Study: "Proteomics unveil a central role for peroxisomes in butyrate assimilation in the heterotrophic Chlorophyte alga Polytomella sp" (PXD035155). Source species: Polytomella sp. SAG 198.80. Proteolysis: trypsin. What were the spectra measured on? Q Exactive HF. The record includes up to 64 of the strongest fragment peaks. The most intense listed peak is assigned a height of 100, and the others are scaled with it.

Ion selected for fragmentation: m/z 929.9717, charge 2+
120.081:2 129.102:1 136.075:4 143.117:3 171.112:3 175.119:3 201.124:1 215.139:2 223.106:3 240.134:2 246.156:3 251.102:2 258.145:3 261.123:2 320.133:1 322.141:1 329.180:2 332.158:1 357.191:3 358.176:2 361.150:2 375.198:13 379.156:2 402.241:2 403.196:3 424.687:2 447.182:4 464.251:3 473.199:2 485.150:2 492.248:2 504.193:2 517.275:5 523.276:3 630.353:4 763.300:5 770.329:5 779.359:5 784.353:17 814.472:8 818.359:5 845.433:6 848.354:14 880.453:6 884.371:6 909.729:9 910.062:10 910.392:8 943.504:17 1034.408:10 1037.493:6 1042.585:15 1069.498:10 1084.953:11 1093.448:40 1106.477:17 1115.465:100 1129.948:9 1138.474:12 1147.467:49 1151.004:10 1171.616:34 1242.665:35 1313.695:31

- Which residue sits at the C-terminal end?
  The residue is arginine (R).

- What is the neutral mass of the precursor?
  Evaluating 2 × (m/z − 1.00728) gives 1857.929 Da.

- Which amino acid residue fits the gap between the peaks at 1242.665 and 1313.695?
  The spacing of 71.030 matches alanine (A), whose residue mass is 71.037.

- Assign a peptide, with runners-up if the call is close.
  ITDTDAAEVEALIDNLR
Est. probability: 99%

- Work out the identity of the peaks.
  175.119  y(1)+
402.241  y(3)+
517.275  y(4)+
630.353  y(5)+
814.472  y(7)+
943.504  y(8)+
1042.585  y(9)+
1171.616  y(10)+
1242.665  y(11)+
1313.695  y(12)+
215.139  b(2)+

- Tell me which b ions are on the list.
  b2.